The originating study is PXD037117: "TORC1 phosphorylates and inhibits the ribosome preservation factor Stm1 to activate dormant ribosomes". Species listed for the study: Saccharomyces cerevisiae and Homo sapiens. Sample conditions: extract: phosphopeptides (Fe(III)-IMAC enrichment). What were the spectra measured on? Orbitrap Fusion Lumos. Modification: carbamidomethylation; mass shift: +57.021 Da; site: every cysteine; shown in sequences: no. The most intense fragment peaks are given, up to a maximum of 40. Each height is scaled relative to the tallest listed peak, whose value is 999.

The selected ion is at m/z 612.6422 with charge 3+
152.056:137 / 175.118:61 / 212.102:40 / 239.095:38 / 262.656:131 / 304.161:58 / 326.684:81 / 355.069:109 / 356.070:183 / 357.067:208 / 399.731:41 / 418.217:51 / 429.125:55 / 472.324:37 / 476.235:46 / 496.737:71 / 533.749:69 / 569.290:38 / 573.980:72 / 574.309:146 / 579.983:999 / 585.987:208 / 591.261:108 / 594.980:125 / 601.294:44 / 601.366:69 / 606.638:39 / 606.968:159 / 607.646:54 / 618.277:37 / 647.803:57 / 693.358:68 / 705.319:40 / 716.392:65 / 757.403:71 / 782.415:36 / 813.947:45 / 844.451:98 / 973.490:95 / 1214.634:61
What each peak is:
175.12 → y1
262.66 → b4-H3PO4++
326.68 → b5-H3PO4++
472.32 → y4
496.74 → b7++
569.29 → b9-H3PO4++
579.98 → parent-H3PO4+++
601.37 → y5
606.64 → parent-H2O+++
606.97 → parent-NH3+++
618.28 → b9++
716.39 → y6
782.42 → b13-H3PO4++
844.45 → y7
973.49 → y8
1214.63 → y10
Plausible peptides:
1) RRQT(ph)QLEQDELLAR, 99%
Precursor mass error: -0.2 ppm
Cleavages seen: 7 of 13
Neutral mass: 1834.905 Da